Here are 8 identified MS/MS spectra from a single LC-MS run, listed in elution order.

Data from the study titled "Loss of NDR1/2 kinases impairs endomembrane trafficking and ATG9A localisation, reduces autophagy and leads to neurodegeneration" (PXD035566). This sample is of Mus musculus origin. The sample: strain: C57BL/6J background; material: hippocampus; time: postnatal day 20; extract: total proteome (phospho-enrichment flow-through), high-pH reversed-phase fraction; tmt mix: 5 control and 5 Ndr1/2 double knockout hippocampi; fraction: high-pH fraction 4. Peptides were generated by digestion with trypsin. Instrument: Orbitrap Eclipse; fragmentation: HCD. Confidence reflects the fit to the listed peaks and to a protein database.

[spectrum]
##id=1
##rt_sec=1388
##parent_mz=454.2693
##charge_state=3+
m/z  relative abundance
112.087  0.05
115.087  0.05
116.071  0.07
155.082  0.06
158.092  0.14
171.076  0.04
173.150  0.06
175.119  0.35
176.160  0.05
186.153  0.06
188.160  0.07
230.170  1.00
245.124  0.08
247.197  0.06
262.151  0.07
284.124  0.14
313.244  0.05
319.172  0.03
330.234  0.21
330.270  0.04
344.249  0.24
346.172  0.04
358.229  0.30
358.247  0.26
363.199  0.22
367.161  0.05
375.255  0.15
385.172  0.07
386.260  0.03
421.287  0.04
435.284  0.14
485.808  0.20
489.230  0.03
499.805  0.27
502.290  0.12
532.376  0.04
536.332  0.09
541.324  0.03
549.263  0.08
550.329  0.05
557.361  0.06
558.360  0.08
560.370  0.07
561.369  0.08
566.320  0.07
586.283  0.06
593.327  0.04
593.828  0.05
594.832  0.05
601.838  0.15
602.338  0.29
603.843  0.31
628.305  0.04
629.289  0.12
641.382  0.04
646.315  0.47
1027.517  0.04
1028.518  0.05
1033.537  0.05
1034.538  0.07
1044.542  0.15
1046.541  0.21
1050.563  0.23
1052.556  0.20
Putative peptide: [+229.1629]-QK[+229.1629]PGETSR 0.99
Fragment assignments:
m/z 112.087: immonium R-NH3
m/z 158.092: y1-NH3+
m/z 175.119: y1+
m/z 230.170: tag ion
m/z 245.124: y2-NH3+
m/z 262.151: y2+
m/z 284.124: internal PGE
m/z 330.234: a1+
m/z 346.172: y3-NH3+
m/z 358.229: b1+
m/z 358.247: b2++
m/z 363.199: y3+
m/z 385.172: internal PGET
m/z 435.284: b4++
m/z 499.805: b5++
m/z 502.290: y7++
m/z 541.324: b6-H2O++
m/z 549.263: y5+
m/z 550.329: b6++
m/z 628.305: y6-H2O+
m/z 629.289: y6-NH3+
m/z 641.382: internal K[+229.1629]PGE
m/z 646.315: y6+

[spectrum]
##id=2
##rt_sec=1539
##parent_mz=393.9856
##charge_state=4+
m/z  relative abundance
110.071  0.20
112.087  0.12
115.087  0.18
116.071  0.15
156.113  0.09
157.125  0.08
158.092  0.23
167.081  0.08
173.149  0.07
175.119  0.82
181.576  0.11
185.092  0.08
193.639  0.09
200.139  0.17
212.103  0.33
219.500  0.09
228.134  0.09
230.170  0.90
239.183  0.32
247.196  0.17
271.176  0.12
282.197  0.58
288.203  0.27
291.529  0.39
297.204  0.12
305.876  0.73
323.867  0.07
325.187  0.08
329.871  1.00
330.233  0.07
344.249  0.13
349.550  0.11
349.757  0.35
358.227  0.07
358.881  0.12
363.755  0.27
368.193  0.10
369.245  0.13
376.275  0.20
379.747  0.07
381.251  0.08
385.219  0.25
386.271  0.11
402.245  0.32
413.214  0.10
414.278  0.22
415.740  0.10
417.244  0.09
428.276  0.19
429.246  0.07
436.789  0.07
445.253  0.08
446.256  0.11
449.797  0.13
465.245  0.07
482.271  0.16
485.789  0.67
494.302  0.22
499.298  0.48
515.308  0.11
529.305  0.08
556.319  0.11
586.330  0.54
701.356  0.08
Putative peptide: [+229.1629]-RK[+229.1629]EDSPNLR 0.99
Fragment assignments:
m/z 112.087: immonium R-NH3
m/z 158.092: y1-NH3+
m/z 167.081: internal SP-H2O
m/z 175.119: y1+
m/z 185.092: internal SP
m/z 193.639: b1++
m/z 200.139: internal NL-CO
m/z 212.103: internal PN
m/z 228.134: internal NL
m/z 230.170: tag ion
m/z 271.176: y2-NH3+
m/z 288.203: y2+
m/z 291.529: b3+++
m/z 325.187: internal PNL
m/z 329.871: b4+++
m/z 358.881: b5+++
m/z 363.755: b2-NH3++
m/z 385.219: y3-NH3+
m/z 386.271: b1+
m/z 402.245: y3+
m/z 428.276: b3-NH3++
m/z 429.246: b7+++
m/z 436.789: b3++
m/z 482.271: y4-NH3+
m/z 485.789: b4-NH3++
m/z 494.302: b4++
m/z 499.298: y4+
m/z 529.305: b5-NH3++
m/z 586.330: y5+
m/z 701.356: y6+

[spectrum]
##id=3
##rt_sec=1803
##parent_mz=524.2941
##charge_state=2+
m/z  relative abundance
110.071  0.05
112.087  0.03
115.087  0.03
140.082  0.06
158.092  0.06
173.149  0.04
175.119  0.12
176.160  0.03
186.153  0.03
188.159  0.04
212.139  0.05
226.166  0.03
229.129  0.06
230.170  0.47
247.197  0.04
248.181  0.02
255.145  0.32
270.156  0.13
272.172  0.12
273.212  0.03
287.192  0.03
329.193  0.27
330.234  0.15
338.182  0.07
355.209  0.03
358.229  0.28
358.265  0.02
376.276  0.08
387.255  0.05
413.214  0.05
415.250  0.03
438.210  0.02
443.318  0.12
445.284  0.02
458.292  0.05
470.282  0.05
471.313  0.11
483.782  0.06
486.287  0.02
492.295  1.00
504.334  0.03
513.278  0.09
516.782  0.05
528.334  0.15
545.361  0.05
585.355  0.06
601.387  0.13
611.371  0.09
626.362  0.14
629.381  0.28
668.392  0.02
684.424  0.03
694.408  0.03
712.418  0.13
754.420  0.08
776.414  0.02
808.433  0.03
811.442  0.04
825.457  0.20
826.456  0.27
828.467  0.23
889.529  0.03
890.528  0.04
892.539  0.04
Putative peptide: [+229.1629]-QLGTM[+15.9949]PR 0.99
Fragment assignments:
m/z 112.087: immonium R-NH3
m/z 158.092: y1-NH3+
m/z 175.119: y1+
m/z 230.170: tag ion
m/z 255.145: y2-NH3+
m/z 272.172: y2+
m/z 330.234: a1+
m/z 355.209: y3-CH4SO+
m/z 358.229: b1+
m/z 443.318: a2+
m/z 471.313: b2+
m/z 492.295: precursor-CH4SO++
m/z 513.278: y5-CH4SO+
m/z 528.334: b3+
m/z 601.387: a4+
m/z 611.371: b4-H2O+
m/z 626.362: y6-CH4SO+
m/z 629.381: b4+
m/z 712.418: b5-CH4SO+
m/z 776.414: b5+

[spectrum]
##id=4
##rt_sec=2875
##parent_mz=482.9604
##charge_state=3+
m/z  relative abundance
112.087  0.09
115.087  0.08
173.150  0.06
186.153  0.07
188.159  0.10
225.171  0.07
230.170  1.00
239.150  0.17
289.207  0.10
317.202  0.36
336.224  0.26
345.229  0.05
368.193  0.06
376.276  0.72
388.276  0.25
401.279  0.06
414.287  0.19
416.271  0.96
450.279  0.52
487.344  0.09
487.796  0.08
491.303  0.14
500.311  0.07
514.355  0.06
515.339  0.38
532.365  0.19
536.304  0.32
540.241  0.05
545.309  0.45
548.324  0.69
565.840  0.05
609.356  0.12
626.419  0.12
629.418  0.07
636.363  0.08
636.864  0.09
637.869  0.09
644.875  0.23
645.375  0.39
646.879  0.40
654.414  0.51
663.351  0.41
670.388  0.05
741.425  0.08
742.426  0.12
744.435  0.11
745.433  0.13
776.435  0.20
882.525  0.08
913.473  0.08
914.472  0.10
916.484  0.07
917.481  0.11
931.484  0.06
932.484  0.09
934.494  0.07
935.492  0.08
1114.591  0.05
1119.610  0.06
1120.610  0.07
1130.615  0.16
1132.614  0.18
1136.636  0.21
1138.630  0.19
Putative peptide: [+229.1629]-SVVRLDGDK[+229.1629] 0.99
Fragment assignments:
m/z 112.087: immonium R-NH3
m/z 230.170: tag ion
m/z 289.207: a1+
m/z 317.202: b1+
m/z 336.224: b4++
m/z 376.276: y1+
m/z 388.276: a2+
m/z 416.271: b2+
m/z 450.279: b6++
m/z 487.344: a3+
m/z 491.303: y2+
m/z 515.339: b3+
m/z 536.304: b8++
m/z 548.324: y3+
m/z 565.840: y8++
m/z 654.414: b4-NH3+
m/z 663.351: y4+
m/z 776.435: y5+
m/z 882.525: b6-NH3+

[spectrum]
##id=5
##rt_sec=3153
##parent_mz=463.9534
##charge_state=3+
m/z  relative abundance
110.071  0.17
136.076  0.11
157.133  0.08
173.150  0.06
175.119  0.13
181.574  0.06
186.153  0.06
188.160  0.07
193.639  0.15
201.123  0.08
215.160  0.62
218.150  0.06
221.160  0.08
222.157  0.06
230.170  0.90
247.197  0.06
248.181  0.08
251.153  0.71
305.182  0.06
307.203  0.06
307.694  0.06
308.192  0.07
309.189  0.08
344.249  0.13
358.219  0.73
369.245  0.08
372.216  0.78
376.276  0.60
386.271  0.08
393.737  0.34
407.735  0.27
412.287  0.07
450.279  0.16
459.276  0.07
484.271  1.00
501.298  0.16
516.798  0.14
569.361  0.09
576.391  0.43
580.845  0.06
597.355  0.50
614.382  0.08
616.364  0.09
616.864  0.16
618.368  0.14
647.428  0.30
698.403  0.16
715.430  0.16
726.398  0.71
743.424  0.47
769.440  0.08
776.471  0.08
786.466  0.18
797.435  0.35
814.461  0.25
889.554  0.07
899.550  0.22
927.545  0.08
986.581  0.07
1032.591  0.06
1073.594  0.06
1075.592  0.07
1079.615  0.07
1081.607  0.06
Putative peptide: [+229.1629]-RDLEALSK[+229.1629] 0.99
Fragment assignments:
m/z 193.639: b1++
m/z 201.123: internal LS
m/z 230.170: tag ion
m/z 251.153: b2++
m/z 307.694: b3++
m/z 372.216: b4++
m/z 376.276: y1+
m/z 386.271: b1+
m/z 407.735: b5++
m/z 484.271: b2-NH3+
m/z 501.298: b2+
m/z 576.391: y3+
m/z 597.355: b3-NH3+
m/z 614.382: b3+
m/z 647.428: y4+
m/z 715.430: a4+
m/z 726.398: b4-NH3+
m/z 743.424: b4+
m/z 776.471: y5+
m/z 786.466: a5+
m/z 797.435: b5-NH3+
m/z 814.461: b5+
m/z 889.554: y6+
m/z 899.550: a6+
m/z 927.545: b6+

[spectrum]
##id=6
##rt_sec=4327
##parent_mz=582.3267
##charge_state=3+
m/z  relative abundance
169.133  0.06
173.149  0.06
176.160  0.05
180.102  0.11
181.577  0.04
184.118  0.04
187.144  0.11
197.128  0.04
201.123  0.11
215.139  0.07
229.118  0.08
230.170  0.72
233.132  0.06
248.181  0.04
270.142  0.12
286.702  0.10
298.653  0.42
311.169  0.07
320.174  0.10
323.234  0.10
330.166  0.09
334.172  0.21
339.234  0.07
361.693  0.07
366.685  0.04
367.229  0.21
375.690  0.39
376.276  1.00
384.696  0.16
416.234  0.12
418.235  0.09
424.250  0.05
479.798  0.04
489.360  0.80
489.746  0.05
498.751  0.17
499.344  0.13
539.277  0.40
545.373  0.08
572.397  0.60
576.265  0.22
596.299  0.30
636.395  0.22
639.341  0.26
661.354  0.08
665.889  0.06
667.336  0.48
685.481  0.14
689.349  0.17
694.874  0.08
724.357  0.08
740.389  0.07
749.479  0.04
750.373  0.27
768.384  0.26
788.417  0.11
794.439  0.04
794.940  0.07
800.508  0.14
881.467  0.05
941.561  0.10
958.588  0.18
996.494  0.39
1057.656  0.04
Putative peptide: [+229.1629]-HGDGATLDIM[+15.9949]LK[+229.1629] 0.99
Fragment assignments:
m/z 184.118: b1++
m/z 187.144: internal TL-CO
m/z 197.128: internal TL-H2O
m/z 201.123: internal LD-CO
m/z 215.139: internal TL
m/z 229.118: internal LD
m/z 230.170: tag ion
m/z 270.142: b3++
m/z 298.653: b4++
m/z 330.166: internal TLD
m/z 334.172: b5++
m/z 339.234: a1+
m/z 367.229: b1+
m/z 375.690: b6-H2O++
m/z 376.276: y1+
m/z 384.696: b6++
m/z 424.250: b2+
m/z 489.360: y2+
m/z 489.746: b8-H2O++
m/z 498.751: b8++
m/z 539.277: b3+
m/z 572.397: y3-CH4SO+
m/z 596.299: b4+
m/z 636.395: y3+
m/z 639.341: a5+
m/z 667.336: b5+
m/z 685.481: y4-CH4SO+
m/z 740.389: a6+
m/z 749.479: y4+
m/z 750.373: b6-H2O+
m/z 768.384: b6+
m/z 800.508: y5-CH4SO+
m/z 881.467: b7+
m/z 996.494: b8+
Likely co-fragmented peptide: [+229.1629]-ADC[+57.0215]LVPSEIRK[+229.1629]/3 at m/z 582.67, with b2+ 416.234, b3+ 576.265, b4+ 689.349, b5+ 788.417, y6+ 958.588, y7+ 1057.656

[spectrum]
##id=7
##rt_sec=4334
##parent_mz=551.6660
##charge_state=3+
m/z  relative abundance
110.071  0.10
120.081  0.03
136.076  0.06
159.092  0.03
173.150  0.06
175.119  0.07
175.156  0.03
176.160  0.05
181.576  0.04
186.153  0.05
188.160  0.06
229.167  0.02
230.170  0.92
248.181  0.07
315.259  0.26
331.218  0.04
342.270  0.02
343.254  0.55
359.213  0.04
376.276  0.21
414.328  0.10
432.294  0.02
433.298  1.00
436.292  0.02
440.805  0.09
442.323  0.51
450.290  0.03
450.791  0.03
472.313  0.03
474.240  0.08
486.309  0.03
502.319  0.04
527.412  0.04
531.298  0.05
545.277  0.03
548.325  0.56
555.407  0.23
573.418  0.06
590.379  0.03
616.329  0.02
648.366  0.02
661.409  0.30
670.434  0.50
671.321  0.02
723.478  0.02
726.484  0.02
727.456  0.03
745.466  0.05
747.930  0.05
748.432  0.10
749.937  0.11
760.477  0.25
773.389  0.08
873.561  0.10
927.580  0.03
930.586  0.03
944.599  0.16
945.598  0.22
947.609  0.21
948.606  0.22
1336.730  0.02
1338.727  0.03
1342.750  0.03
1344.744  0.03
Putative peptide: [+229.1629]-EDALDFK[+229.1629]K[+229.1629] 0.90
Fragment assignments:
m/z 120.081: immonium F
m/z 230.170: tag ion
m/z 331.218: a1+
m/z 359.213: b1+
m/z 376.276: y1+
m/z 432.294: y3-NH3++
m/z 440.805: y3++
m/z 474.240: b2+
m/z 545.277: b3+
m/z 590.379: y6++
m/z 773.389: b5+

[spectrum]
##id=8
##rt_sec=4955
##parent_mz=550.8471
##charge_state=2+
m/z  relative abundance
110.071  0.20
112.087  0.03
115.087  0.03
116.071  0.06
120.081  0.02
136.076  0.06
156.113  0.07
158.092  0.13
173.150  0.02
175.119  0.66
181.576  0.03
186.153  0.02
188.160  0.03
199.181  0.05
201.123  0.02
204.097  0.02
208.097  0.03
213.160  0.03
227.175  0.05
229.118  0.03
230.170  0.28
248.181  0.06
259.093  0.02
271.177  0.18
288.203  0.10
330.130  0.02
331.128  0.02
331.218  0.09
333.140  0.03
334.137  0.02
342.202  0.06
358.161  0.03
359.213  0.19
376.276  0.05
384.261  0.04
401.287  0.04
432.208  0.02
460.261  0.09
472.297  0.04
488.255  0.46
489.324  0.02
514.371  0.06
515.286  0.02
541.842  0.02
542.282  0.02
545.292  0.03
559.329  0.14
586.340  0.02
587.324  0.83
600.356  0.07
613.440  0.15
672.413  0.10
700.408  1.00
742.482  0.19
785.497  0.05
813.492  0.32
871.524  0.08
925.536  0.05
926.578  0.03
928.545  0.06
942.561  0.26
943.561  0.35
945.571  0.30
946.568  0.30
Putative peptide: [+229.1629]-EEVLILR 0.99
Fragment assignments:
m/z 112.087: immonium R-NH3
m/z 158.092: y1-NH3+
m/z 175.119: y1+
m/z 199.181: internal LI-CO
m/z 201.123: internal EV-CO
m/z 213.160: internal VL
m/z 227.175: internal LI
m/z 229.118: internal EV
m/z 230.170: tag ion
m/z 271.177: y2-NH3+
m/z 288.203: y2+
m/z 331.218: a1+
m/z 342.202: internal EVL
m/z 359.213: b1+
m/z 384.261: y3-NH3+
m/z 401.287: y3+
m/z 460.261: a2+
m/z 488.255: b2+
m/z 514.371: y4+
m/z 541.842: precursor-H2O++
m/z 559.329: a3+
m/z 587.324: b3+
m/z 613.440: y5+
m/z 672.413: a4+
m/z 700.408: b4+
m/z 742.482: y6+
m/z 785.497: a5+
m/z 813.492: b5+
m/z 926.578: b6+